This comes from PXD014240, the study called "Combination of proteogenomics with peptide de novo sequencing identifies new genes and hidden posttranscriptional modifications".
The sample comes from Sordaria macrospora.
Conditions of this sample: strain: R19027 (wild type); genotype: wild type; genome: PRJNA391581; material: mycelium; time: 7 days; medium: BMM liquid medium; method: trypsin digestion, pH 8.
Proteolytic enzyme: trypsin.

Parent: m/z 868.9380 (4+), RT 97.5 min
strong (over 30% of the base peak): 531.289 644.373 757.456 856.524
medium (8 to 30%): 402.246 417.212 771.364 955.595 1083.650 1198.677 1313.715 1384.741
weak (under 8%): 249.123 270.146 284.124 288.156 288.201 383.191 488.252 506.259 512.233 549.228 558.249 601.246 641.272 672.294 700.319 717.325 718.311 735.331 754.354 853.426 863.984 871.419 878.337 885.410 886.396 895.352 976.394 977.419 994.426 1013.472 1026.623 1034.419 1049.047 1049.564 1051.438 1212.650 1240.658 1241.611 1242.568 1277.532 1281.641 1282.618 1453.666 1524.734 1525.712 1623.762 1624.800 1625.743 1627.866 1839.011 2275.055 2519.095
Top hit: SVTFANDC(cam)VGPEVEEIVNKADN(deam)GAVVLLENLR (99%)
Modified residues: carbamidomethylation on C8 and deamidation on N22; Elemental formula: C149H242N40O53S; Monoisotopic mass: 3471.7192 Da; Mass error: +1.1 ppm; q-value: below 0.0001; Precursor neutral mass: 3471.723 Da
Assignments:
249.12: int. TF
270.15: b3-H2O+
284.12: int. GPE
288.16: b3+
288.20: y2+
383.19: int. VGPE
402.25: y3+
417.21: b4-H2O+
488.25: b5-H2O+
506.26: b5+
531.29: y4+
644.37: y5+
717.33: b7-H2O+
718.31: b7-NH3+
735.33: b7+
757.46: y6+
856.52: y7+
878.34: b8-NH3+
895.35: b8+
955.60: y8+
994.43: b9+
1026.62: y9+
1034.42: b10-NH3+
1049.05: y19++
1051.44: b10+
1083.65: y10+
1198.68: y11+
1277.53: b12+
1313.72: y12+
1384.74: y13+
1839.01: y17+
2275.06: b21+